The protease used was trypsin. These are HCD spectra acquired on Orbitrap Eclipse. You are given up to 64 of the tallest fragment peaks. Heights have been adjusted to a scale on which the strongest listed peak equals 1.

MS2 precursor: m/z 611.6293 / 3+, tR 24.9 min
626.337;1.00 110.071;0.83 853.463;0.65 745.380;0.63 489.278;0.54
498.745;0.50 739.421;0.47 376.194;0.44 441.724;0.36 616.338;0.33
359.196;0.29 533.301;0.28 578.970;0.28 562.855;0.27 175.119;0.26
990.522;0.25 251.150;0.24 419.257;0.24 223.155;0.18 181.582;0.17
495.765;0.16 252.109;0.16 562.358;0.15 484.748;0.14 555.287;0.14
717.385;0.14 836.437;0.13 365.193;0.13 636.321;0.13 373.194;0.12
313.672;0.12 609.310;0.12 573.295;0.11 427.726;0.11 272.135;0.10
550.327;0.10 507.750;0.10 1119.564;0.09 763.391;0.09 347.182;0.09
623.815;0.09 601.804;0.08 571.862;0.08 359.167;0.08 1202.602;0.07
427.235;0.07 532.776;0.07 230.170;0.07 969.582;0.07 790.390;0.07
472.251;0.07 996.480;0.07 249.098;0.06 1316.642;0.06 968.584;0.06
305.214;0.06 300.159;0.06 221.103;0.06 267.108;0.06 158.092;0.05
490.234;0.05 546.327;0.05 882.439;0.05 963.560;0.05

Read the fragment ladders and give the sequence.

The precursor ion (m/z 611.6293, charge 3+) has a neutral mass of 1831.866 Da.

y ions, from the C-terminus, starting at water plus a proton (19.018):
y1 175.119: +156.101 = R
y3 376.194: +201.075 = a gap (could be N + S, in either order)
y4 489.278: +113.084 = L/I
y5 626.337: +137.059 = H
y6 739.421: +113.084 = L/I
y7 853.463: +114.042 = N
y8 990.522: +137.059 = H
y9 1119.564: +129.042 = E
Remainder from the last y ion to MH+: 713.31 = a stretch of undetermined residues

b series, read from the N-terminus, starting from a proton (1.007):
b1 419.257: +418.250 = N with the terminal +304.21
b2 533.301: +114.044 = N

Between the cleavages of b 533.301 and y 1119.564, by the precursor mass: 181.02 = T(+79.97)

Reading, N- to C-terminus: (tmtpro)-NNT(ph)EHNLHL[gap 201.075]R (unresolved stretches are given as masses). L stands for leucine or isoleucine, which have the same mass.

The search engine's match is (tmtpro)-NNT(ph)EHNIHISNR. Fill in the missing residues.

Gap 201.075 -> SN (201.075)
Whole peptide: calculated 1831.865 Da, measured 1831.866.

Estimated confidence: very high, 99%
Peak annotations: [(110.071, "imm. H"), (158.092, "y1-NH3"), (175.119, "y1"), (223.155, "int(IH-CO)"), (249.098, "int(EH-H2O)"), (251.150, "int(IH)"), (252.109, "int(HN)"), (267.108, "int(EH)"), (272.135, "y2-NH3"), (305.214, "tag ion"), (313.672, "y5(2+)"), (359.167, "y3-NH3"), (365.193, "int(HNI)"), (376.194, "y3"), (419.257, "b1"), (427.235, "y7(2+)"), (441.724, "b5-H3PO4(2+)"), (472.251, "y4-NH3"), (489.278, "y4"), (495.765, "y8(2+)"), (498.745, "b6-H3PO4(2+)"), (533.301, "b2"), (555.287, "b7-H3PO4(2+)"), (578.970, "parent-H3PO4(3+)"), (601.804, "y10-H3PO4(2+)"), (609.310, "y5-NH3"), (616.338, "b3-H3PO4"), (623.815, "b8-H3PO4(2+)"), (626.337, "y5"), (739.421, "y6"), (745.380, "b4-H3PO4"), (836.437, "y7-NH3"), (853.463, "y7"), (882.439, "b5-H3PO4"), (990.522, "y8"), (996.480, "b6-H3PO4"), (1119.564, "y9"), (1202.602, "y10-H3PO4"), (1316.642, "y11-H3PO4")]